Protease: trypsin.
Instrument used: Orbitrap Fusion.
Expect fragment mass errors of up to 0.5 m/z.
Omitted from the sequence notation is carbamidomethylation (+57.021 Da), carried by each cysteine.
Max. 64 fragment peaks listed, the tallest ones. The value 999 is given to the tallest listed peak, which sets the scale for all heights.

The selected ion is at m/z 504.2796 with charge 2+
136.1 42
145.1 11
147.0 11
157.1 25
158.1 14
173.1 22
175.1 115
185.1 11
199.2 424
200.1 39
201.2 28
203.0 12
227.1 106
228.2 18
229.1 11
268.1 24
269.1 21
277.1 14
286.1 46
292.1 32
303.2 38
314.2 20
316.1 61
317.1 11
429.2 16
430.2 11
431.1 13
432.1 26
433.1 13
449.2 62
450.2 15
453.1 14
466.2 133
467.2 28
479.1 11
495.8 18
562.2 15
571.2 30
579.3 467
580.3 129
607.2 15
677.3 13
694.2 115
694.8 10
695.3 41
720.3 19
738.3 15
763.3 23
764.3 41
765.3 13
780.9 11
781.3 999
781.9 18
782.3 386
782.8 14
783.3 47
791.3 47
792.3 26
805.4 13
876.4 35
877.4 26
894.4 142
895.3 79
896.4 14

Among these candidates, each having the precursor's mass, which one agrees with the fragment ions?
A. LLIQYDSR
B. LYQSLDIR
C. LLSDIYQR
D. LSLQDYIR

Answer: C, LLSDIYQR. Per candidate, the matched b and y ions number 4 for A, 4 for B, 10 for C and 6 for D.

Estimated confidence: 99%
Peaks accounted for:
imm. Y: 136.1
y1-H2O: 157.1
y1: 175.1
a2: 199.2
b2: 227.1
y2: 303.2
y3-NH3: 449.2
y3-NH3 13C: 450.2
y3: 466.2
y3 13C: 467.2
y4: 579.3
y4 13C: 580.3
y5: 694.2
y6-H2O: 763.3
y6-NH3: 764.3
y6-NH3 13C: 765.3
y6: 781.3
y7-H2O: 876.4
y7: 894.4
y7 13C: 895.3